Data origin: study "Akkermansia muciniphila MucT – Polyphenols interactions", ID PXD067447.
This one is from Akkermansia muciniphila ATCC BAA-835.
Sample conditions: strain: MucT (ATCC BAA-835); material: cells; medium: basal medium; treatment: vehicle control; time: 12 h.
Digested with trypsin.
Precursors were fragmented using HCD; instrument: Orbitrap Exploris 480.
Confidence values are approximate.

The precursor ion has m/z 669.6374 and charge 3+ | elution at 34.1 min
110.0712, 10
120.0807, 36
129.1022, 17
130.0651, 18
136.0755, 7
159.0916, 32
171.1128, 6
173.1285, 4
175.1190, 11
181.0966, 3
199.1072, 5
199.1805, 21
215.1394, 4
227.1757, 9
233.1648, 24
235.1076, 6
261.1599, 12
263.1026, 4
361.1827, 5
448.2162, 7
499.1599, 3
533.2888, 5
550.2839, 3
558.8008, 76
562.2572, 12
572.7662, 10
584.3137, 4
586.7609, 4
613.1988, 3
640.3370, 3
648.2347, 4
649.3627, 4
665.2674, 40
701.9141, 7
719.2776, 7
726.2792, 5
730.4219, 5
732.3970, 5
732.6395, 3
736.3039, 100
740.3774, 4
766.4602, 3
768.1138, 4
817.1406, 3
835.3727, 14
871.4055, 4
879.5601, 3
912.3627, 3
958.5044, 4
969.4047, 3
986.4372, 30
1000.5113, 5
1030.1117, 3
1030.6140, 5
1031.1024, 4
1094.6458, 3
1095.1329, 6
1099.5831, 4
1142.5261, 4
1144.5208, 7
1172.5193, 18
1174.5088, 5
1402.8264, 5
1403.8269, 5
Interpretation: FLLNHDMDWVACNSGER - 0.99
Modified residues: none; Chemical formula: C86H127N25O27S2; Error: +6.4 ppm; Protein: Glycosyl transferase family 9 (Amuc_0755, B2UQ56); Location: 105-121; Organism: Akkermansia muciniphila
Explained peaks: H immonium = 110.0712; F immonium = 120.0807; W immonium = 159.0916; internal VA = 171.1128; y1 = 175.1190; y3 2+ = 181.0966; internal LL-CO = 199.1805; internal LL = 227.1757; a2 = 233.1648; b2 = 261.1599; y3 = 361.1827; y4 = 448.2162; internal HDMD = 499.1599; y5 = 562.2572; b9 2+ = 586.7609; y6-NH3 = 648.2347; y6 = 665.2674; y7-NH3 = 719.2776; y7 = 736.3039; b6 = 740.3774; y8 = 835.3727; b7 = 871.4055; b8-NH3 = 969.4047; b8 = 986.4372; a9 = 1144.5208; b9 = 1172.5193